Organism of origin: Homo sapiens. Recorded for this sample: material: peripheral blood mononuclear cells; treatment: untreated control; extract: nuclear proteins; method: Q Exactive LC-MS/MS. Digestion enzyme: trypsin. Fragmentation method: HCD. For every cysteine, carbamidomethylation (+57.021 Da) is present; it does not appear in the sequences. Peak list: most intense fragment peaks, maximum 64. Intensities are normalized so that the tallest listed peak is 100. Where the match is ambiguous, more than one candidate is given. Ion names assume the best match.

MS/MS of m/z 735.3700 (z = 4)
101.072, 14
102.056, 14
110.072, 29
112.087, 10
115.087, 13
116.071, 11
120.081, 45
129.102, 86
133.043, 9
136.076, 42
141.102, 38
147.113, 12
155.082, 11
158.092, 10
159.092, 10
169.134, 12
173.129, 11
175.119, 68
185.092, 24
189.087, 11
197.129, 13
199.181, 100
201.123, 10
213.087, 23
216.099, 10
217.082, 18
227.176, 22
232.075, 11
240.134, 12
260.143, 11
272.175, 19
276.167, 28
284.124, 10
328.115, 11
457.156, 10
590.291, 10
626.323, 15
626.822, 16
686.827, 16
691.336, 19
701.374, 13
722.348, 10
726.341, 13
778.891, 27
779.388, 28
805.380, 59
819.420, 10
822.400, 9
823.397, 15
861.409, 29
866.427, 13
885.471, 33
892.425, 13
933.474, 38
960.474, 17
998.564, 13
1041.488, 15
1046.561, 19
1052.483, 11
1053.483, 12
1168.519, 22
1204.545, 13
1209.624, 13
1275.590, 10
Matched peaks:
  175.119 y1 +R
  276.167 y2 +T
  590.291 y5 +NAE
  691.336 y6 +T
  805.380 y7 +N
  933.474 y8 +K
  1046.561 y9 +L
  1209.624 y10 +Y
  778.891 y13++ +PSY
  866.427 y22+++
  227.176 b2 +II
  158.092 y1-NH3
  199.181 a2
  328.115 internal-DPD
  457.156 internal-DPDE
  101.072 imm. Q
  102.056 imm. E
  112.087 imm. R-NH3
  136.076 imm. Y
  779.388 y13++ M+1
Match: IIDPDEEKAKQDPSYYLKNTNAETR
Probability: 90%
Close rivals: nothing close
Theoretical neutral mass: 2937.4356 Da
Matched intensity: 42%
Bonds covered: 11 of 24
Protein match: RING-type E3 ubiquitin-protein ligase PPIL2 (PPIL2, Q13356)
Residues: 181-205
Species: Homo sapiens
Neutral mass: 2937.451 Da
Order not fixed by the main ion series: P4-D12, P13-Y15, N21-E23